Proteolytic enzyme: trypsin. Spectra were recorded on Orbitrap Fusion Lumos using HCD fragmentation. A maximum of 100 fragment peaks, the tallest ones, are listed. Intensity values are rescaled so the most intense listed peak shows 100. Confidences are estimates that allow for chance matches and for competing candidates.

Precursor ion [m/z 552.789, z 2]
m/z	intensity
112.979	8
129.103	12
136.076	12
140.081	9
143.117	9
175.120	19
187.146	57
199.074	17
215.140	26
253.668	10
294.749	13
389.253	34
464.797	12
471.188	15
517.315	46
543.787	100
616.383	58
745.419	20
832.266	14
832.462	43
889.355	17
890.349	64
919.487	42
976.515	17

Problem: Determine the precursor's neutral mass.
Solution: 1103.563 Da, where the mass equals 2 times (m/z − 1.00728).

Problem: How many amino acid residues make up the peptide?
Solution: Number of residues: 10.

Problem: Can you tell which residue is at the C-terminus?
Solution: Residue: arginine (R).

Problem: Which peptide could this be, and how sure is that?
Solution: QGSSEVQTLR [secure, 99%]

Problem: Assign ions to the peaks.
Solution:
- y(1), 175.120
- y(3), 389.253
- y(4), 517.315
- y(5), 616.383
- y(6), 745.419
- y(7), 832.462
- y(8), 919.487
- y(9), 976.515
- b(5)-H2O, 471.188
- precursor-H2O²⁺, 543.787
- int TL-CO, 187.146
- int TL, 215.140

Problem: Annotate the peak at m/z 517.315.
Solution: The peak at m/z 517.315 is y(4): the last 4 residues (QTLR), charge 1+.

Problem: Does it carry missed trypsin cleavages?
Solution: None present.

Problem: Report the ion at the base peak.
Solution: The annotation at m/z 543.787 is precursor-H2O²⁺, which stands for the whole peptide after loss of water.